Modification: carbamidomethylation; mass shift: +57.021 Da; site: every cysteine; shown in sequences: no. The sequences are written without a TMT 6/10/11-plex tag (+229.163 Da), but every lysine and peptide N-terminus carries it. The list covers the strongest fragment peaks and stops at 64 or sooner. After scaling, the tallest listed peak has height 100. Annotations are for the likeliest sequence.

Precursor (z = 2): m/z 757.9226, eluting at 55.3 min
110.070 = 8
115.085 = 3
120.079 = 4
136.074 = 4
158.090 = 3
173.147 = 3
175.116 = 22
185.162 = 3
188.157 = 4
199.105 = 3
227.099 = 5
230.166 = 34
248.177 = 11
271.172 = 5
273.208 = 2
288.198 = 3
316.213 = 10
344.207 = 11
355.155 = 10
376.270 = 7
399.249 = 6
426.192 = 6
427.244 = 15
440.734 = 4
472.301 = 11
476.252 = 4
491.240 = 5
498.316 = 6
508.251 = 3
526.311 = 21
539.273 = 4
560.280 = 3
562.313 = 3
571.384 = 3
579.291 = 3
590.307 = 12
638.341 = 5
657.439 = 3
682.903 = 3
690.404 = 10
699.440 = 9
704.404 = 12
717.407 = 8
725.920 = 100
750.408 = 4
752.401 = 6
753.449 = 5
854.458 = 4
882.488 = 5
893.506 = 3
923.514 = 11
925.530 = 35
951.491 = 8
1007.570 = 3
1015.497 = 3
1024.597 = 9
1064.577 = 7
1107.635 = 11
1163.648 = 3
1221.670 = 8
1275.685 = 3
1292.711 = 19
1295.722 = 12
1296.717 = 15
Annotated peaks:
y1+ +R 175.116
y2+ +I 288.198
y5+ +ALV 571.384
y6+ +Q 699.440
y8+ +PQ[Deamidated] 925.530
y9+ +V 1024.597
b1+ +N 344.207
b2+ +M[Oxidation] 491.240
b3+ +V 590.307
b7+ 1015.497
y1-NH3+ 158.090
y2-NH3+ 271.172
y9-NH3+ 1007.570
y10-CH4SO+ 1107.635
b2-CH4SO+ 427.244
b3-CH4SO+ 526.311
b5-CH4SO+ 752.401
b7-CH4SO+ 951.491
b8-CH4SO+ 1064.577
b9-CH4SO+ 1163.648
a1+ 316.213
a3+ 562.313
p-CH4SO++ 725.920
internal PQ[Deamidated]Q 355.155
internal PQ[Deamidated]QA 426.192
internal PQ[Deamidated]QAL 539.273
internal PQ[Deamidated]QALV 638.341
cleaved tag 230.166
Sequences that fit:
- NM[Oxidation]VPQ[Deamidated]QALVIR - 95%
Modified residues: oxidation on M2 and deamidation on Q5 | Elemental formula: C63[13C]4H116N17[15N]O19S | Calculated mass: 1513.8489 Da | Observed mass: 1513.831 Da | Residues the ladder does not order: P4-Q5, L8-V9

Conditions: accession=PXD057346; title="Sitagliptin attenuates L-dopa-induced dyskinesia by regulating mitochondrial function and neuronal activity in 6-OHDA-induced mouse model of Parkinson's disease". The sample is from Mus musculus. The sample: run type: fraction series; material: striatum; mixed conditions: vehicle + L-dopa and sitagliptin + L-dopa; fraction: fraction 01. Protease for the digest: trypsin. The mass spectrometer used was Orbitrap Exploris 240, with HCD as the fragmentation method.